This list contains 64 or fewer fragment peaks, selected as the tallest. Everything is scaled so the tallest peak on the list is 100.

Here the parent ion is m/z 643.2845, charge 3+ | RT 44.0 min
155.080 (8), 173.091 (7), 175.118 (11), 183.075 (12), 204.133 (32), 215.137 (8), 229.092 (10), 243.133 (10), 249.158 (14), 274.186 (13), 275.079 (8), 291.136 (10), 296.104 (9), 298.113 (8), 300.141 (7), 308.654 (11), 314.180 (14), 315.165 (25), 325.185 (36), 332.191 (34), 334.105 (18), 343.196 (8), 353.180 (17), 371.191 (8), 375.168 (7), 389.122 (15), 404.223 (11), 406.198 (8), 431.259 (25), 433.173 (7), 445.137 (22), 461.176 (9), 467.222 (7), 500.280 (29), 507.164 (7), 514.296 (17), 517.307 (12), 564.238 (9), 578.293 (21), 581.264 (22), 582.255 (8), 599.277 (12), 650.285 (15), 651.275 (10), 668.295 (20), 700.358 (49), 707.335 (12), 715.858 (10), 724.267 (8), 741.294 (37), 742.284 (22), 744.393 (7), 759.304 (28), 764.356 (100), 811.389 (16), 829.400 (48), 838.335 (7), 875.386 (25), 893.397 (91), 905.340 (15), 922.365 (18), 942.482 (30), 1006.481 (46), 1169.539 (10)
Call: EAGINNC[Carbamidomethyl]YLEGEM[Oxidation]VQGK - confident
PTMs: carbamidomethylation on C7 and oxidation on M13; Monoisotopic mass: 1926.8452 Da; Intensity explained: 72%; Bonds covered: 11 of 16; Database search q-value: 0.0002
Fragment ions:
173.091  a2
183.075  b2-H2O
204.133  y2
215.137  int. LE-CO
229.092  int. NN
243.133  int. LE
275.079  int. NC[Carbamidomethyl]
314.180  y3-H2O
315.165  y3-NH3
332.191  y3
334.105  int. GEM[Oxidation]
343.196  a4
353.180  b4-H2O
371.191  b4
375.168  int. M[Oxidation]VQ
389.122  int. NNC[Carbamidomethyl]
431.259  y4
433.173  int. GEM[Oxidation]V
467.222  b5-H2O
514.296  y5-CH4SO
578.293  y5
581.264  b6-H2O
599.277  b6
700.358  y7-CH4SO
707.335  y6
741.294  b7-H2O
742.284  b7-NH3
759.304  b7
764.356  y7
829.400  y8-CH4SO
875.386  y8-H2O
893.397  y8
905.340  b8-NH3
922.365  b8
942.482  y9-CH4SO
1006.481  y9
1169.539  y10

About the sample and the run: Proteolysis was carried out with trypsin. The instrument in this experiment was Orbitrap Fusion Lumos; ions were fragmented by HCD.